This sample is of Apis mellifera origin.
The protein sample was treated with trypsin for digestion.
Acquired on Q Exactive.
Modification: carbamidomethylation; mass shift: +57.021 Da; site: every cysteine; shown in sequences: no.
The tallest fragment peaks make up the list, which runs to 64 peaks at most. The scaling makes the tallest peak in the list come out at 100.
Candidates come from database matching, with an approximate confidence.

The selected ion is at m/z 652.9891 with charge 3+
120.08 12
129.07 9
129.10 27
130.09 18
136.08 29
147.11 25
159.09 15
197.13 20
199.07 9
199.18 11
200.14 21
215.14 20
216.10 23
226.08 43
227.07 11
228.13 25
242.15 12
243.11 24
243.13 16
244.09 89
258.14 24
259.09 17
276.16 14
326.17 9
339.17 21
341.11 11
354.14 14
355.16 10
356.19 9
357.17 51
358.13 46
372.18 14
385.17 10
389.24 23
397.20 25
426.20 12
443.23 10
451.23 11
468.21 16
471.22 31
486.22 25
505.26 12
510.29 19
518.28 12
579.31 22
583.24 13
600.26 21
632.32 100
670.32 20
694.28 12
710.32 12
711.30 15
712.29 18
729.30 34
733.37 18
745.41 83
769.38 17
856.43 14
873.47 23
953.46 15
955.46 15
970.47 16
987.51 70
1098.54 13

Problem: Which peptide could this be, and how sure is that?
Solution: NENIEEIQNQINELEK
How sure: 0.99

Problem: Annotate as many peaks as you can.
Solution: 147.11 [y1+], 276.16 [y2+], 389.24 [y3+], 518.28 [y4+], 632.32 [y5+], 745.41 [y6+], 873.47 [y7+], 987.51 [y8+], 244.09 [b2+], 358.13 [b3+], 471.22 [b4+], 600.26 [b5+], 729.30 [b6+], 129.10 [y1-H2O+], 130.09 [y1-NH3+], 258.14 [y2-H2O+], 856.43 [y7-NH3+], 970.47 [y8-NH3+], 1098.54 [y9-NH3+], 226.08 [b2-H2O+], 227.07 [b2-NH3+], 341.11 [b3-NH3+], 583.24 [b5-NH3+], 711.30 [b6-H2O+], 712.29 [b6-NH3+], 216.10 [a2+], 443.23 [a4+], 200.14 [internal NI-CO], 215.14 [internal IE-CO], 228.13 [internal NI], 242.15 [internal IQ], 243.11 [internal QN], 243.13 [internal IE], 259.09 [internal EE], 339.17 [internal ENI-H2O], 356.19 [internal IQN], 357.17 [internal ENI], 372.18 [internal IEE], 486.22 [internal ENIE]

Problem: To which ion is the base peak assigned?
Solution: The m/z 632.32 peak is y5+, meaning the last 5 residues (NELEK), charge 1+.

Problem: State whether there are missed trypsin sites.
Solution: None.

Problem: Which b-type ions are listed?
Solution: b2, b3, b4, b5 and b6.

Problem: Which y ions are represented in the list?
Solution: y1, y2, y3, y4, y5, y6, y7 and y8.